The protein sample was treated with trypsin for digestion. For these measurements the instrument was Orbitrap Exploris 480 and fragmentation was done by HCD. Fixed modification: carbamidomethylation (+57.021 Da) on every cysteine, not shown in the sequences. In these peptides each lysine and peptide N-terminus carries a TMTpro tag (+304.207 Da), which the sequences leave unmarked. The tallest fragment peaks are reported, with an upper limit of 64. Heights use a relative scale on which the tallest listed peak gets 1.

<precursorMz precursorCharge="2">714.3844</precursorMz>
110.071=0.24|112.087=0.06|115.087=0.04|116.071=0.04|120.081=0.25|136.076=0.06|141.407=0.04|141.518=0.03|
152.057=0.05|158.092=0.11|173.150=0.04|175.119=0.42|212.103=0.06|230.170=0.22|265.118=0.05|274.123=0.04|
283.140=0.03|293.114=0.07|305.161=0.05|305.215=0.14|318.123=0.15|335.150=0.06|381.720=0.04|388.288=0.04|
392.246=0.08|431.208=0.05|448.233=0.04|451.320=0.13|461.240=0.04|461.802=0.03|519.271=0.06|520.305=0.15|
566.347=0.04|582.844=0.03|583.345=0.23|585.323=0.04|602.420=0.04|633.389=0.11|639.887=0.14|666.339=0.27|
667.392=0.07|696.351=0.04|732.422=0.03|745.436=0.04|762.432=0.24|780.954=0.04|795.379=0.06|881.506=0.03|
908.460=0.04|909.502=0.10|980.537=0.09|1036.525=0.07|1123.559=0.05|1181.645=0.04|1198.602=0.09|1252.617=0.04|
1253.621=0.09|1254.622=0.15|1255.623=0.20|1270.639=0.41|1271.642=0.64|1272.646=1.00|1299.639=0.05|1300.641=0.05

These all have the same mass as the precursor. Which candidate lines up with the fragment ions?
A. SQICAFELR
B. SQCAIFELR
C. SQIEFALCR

Option C: SQIEFALCR.

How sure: secure
Marked peaks:
112.087 imm(R-NH3)
120.081 imm(F)
158.092 y1-NH3
175.119 y1
305.215 cleaved tag
318.123 y2-NH3
335.150 y2
392.246 b1
431.208 y3-NH3
448.233 y3
461.240 int(IEFA)
519.271 y4
520.305 b2
633.389 b3
666.339 y5
762.432 b4
795.379 y6
881.506 a5
908.460 y7
909.502 b5
980.537 b6
1036.525 y8